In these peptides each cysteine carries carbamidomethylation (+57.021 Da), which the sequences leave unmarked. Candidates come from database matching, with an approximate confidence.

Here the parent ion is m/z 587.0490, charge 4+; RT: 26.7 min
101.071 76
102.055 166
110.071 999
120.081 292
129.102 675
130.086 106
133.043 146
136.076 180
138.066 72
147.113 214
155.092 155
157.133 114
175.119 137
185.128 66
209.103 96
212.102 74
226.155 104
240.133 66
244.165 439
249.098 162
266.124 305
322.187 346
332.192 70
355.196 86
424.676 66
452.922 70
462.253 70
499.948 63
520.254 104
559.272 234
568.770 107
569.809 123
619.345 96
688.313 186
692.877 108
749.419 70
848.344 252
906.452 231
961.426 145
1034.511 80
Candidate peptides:
* LAHPNKPKDHVFLCEGEEPK (0.99)
PTMs: only the fixed ones
Elemental formula: C104H161N29O31S
Theoretical neutral mass: 2344.1634 Da
Ions assigned:
imm. E	102.055
imm. H	110.071
imm. F	120.081
y1-H2O	129.102
y1-NH3	130.086
imm. C(cam)	133.043
y1	147.113
a2	157.133
b2	185.128
int AH	209.103
int PN	212.102
y2-H2O	226.155
y2	244.165
b3	322.187
y3-H2O	355.196
y7 2+	424.676
b12 3+	462.253
b13 3+	499.948
y5	559.272
b10 2+	569.809
b11 2+	619.345
y6	688.313
b12 2+	692.877
b13 2+	749.419
y7	848.344
y8	961.426

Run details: This one is from Homo sapiens. Peptides were produced with trypsin as the protease. These are HCD spectra.